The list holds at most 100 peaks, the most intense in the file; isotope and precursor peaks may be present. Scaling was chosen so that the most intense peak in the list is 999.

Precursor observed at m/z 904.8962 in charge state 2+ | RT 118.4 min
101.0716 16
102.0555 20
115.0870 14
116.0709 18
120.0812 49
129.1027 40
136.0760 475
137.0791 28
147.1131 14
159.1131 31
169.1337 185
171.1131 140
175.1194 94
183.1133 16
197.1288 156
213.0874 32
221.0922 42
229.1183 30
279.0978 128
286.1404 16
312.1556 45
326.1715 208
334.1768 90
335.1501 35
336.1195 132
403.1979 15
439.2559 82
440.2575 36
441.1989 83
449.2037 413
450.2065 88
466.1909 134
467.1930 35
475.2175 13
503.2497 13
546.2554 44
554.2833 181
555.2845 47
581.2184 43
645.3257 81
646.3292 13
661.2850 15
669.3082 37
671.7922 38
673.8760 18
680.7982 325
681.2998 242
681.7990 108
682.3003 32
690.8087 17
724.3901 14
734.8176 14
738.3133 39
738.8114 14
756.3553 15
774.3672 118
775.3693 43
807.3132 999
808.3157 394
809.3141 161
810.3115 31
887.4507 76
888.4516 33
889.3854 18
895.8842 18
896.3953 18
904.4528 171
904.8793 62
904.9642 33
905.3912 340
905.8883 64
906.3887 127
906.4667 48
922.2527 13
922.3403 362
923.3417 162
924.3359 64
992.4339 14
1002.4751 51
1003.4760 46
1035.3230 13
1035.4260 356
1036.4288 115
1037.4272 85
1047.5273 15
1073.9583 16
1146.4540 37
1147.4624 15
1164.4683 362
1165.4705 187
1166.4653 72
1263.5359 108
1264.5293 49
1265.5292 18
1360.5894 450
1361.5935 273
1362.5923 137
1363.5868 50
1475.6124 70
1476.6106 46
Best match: LGYDPVELDPEDMC(cam)R [0.99]
Formula: C76H117N19O28S2
Theoretical neutral mass: 1807.7757 Da
Error: +1.2 ppm
Matched intensity: 87%
Organism: Homo sapiens
Measured neutral mass: 1807.778 Da
Residues whose order the peaks leave open: L1-G2, P10-E11
Peaks accounted for: 175.12 y_1 +R, 335.15 y_2 +C(cam), 466.19 y_3 +M, 581.22 y_4 +D, 807.31 y_6 +PE, 922.34 y_7 +D, 1035.43 y_8 +L, 1164.47 y_9 +E, 1263.54 y_10 +V, 1360.59 y_11 +P, 680.80 y_11^2+, 1475.61 y_12 +D, 738.31 y_12^2+, 171.11 b_2 +LG, 334.18 b_3 +Y, 449.20 b_4 +D, 546.26 b_5 +P, 645.33 b_6 +V, 774.37 b_7 +E, 887.45 b_8 +L, 1002.48 b_9 +D, 1146.45 y_9-H2O, 671.79 y_11-H2O^2+, 756.36 b_7-H2O, 895.88 p-H2O^2+, 169.13 internal-PV-CO, 197.13 internal-PV, 213.09 internal-DP, 221.09 internal-GY, 229.12 internal-VE, 279.10 internal-YD, 312.16 internal-DPV, 326.17 internal-PVE, 336.12 internal-GYD, 439.26 internal-PVEL, 441.20 internal-DPVE, 475.22 internal-YDPV, 554.28 internal-PVELD, 102.06 imm(E), 136.08 imm(Y), 137.08 imm(Y) isotope, 440.26 internal-PVEL isotope, 450.21 b_4 isotope, 467.19 y_3 isotope, 555.28 internal-PVELD isotope, 646.33 b_6 isotope, 681.30 y_11^2+ isotope, 681.80 y_11^2+ 2nd isotope, 682.30 y_11^2+ 3rd isotope, 738.81 y_12^2+ isotope, 775.37 b_7 isotope, 808.32 y_6 isotope, 809.31 y_6 2nd isotope, 810.31 y_6 3rd isotope, 888.45 b_8 isotope, 923.34 y_7 isotope, 1003.48 b_9 isotope, 1036.43 y_8 isotope, 1037.43 y_8 2nd isotope, 1147.46 y_9-H2O isotope, 1165.47 y_9 isotope, 1166.47 y_9 2nd isotope, 1264.53 y_10 isotope, 1265.53 y_10 2nd isotope, 1361.59 y_11 isotope, 1362.59 y_11 2nd isotope, 1363.59 y_11 3rd isotope, 1476.61 y_12 isotope

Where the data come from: Source organism: Homo sapiens. Recorded for this sample: strain: K562; material: cytoplasmic fraction; extract: total protein; method: nanoLC-MS/MS Q Exactive Plus, data-dependent. The enzyme used for digestion was trypsin. Acquired with HCD fragmentation.